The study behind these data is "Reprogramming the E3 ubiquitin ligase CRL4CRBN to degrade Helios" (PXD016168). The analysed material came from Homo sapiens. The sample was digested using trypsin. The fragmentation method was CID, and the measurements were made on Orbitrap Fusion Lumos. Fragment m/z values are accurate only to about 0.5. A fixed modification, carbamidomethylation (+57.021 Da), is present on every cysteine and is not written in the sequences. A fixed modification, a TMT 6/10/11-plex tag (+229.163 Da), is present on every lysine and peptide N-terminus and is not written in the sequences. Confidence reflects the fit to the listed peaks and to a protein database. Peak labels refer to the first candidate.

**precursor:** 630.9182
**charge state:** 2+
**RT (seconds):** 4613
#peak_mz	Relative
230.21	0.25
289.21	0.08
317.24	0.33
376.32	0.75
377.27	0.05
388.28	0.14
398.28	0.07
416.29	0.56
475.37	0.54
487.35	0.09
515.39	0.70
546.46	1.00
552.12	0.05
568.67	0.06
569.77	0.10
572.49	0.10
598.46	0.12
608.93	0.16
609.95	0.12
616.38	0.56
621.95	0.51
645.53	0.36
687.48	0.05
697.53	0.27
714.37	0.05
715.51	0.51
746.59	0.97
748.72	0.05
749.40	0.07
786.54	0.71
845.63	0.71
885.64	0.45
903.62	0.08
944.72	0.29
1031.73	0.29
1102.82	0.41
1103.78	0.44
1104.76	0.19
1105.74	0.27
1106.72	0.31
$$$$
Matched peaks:
546.46: y3
746.59: y5
376.32: y1
786.54: b6
845.63: y6
515.39: b3
416.29: b2
616.38: b4
475.37: y2
715.51: b5
621.95: precursor-H2O++
885.64: b7
645.53: y4
317.24: b1
944.72: y7
697.53: b5-H2O
388.28: a2
598.46: b4-H2O
487.35: a3
289.21: a1
398.28: b2-H2O
377.27: y1 iso1
687.48: a5
Candidate: SVVTVAVK
Confidence: 0.99
Modified residues: only the fixed ones | Monoisotopic mass: 1259.8219 Da | Share of listed intensity explained: 77% | Cleavages seen: 7 of 7 | Protein: Zinc finger protein 638 (ZNF638, Q14966) | Protein's organism: Homo sapiens